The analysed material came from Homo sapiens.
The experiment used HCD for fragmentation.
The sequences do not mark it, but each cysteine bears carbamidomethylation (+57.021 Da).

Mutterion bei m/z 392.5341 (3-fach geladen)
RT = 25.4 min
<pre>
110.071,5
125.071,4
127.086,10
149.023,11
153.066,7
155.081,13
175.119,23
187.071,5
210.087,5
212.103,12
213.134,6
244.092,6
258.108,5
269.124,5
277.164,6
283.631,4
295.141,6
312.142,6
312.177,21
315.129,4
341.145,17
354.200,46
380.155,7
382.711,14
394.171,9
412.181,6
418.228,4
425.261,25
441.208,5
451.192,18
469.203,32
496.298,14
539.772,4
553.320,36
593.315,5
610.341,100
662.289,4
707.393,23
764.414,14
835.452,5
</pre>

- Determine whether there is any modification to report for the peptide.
  Nope.

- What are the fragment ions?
  175.119 is y1 +R | 312.177 is y2 +H | 425.261 is y3 +L | 213.134 is y3 2+ | 496.298 is y4 +A | 553.320 is y5 +G | 277.164 is y5 2+ | 610.341 is y6 +G | 707.393 is y7 +P | 354.200 is y7 2+ | 764.414 is y8 +G | 382.711 is y8 2+ | 835.452 is y9 +A | 418.228 is y9 2+ | 539.772 is y12 2+ +GGE | 155.081 is b2 +PG | 212.103 is b3 +G | 341.145 is b4 +E | 412.181 is b5 +A | 469.203 is b6 +G | 593.315 is y6-NH3 | 394.171 is b5-H2O | 451.192 is b6-H2O | 662.289 is b9-H2O | 127.086 is a2 | 441.208 is a6 | 187.071 is internal GE | 244.092 is internal GGE | 258.108 is internal GEA | 269.124 is internal GPGG | 315.129 is internal GGEA | 110.071 is H immonium

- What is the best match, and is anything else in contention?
  PGGEAGPGGALHR [99%]

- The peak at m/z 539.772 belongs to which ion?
  The m/z 539.772 peak is y12 2+, meaning the last 12 residues (GGEAGPGGALHR), charge 2+.

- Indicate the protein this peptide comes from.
  Zinc finger protein 219 (ZNF219, Q9P2Y4), residues 635 to 647.